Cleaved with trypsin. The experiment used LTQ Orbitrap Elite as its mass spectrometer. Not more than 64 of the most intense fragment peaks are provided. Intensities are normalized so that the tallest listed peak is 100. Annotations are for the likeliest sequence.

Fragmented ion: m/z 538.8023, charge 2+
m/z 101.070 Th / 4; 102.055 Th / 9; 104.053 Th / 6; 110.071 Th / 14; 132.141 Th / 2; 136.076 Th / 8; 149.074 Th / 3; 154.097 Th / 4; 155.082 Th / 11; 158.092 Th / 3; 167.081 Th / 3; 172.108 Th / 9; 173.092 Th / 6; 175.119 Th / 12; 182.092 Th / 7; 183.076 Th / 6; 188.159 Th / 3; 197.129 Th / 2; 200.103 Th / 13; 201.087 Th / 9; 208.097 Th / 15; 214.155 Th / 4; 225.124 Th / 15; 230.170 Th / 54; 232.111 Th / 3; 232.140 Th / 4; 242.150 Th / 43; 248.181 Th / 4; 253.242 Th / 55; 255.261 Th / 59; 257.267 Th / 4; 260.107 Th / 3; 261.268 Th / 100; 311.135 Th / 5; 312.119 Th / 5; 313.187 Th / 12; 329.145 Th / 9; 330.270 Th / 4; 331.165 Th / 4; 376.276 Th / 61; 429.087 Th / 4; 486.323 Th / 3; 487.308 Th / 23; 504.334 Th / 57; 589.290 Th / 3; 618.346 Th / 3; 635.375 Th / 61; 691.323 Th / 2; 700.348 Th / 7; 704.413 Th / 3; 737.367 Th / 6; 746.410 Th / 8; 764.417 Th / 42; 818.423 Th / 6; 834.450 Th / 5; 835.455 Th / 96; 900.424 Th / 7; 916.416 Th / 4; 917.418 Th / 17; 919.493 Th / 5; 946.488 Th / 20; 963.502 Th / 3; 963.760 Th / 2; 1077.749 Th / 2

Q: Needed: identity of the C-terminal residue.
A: Lysine [K].

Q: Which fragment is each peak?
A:
ion	m/z
y1	376.276
y2	504.334
y3	635.375
y4	764.417
y5	835.455
b2	242.150
b3	313.187
y2-H2O	486.323
y2-NH3	487.308
y3-NH3	618.346
y4-H2O	746.410
y5-NH3	818.423
y6-NH3	946.488
b2-NH3	225.124
a2	214.155
internal QA-CO	172.108
internal AE-CO	173.092
internal AE-H2O	183.076
internal QA	200.103
internal AE	201.087
internal MQ-CO	232.111
internal MQ	260.107
internal QAE-H2O	311.135
internal QAE	329.145
immonium Q	101.070
immonium E	102.055
immonium M	104.053
intact tag	230.170

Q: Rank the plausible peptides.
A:
1. IQAEMQK[+229.1629] | firm

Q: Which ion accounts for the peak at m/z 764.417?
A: You are looking at y4 at m/z 764.417, which corresponds to the last 4 residues (EMQK), charge 1+.

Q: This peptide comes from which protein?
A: Uncharacterized protein (MGAL_10B077567, A0A8B6HIW0), residues 306 to 312.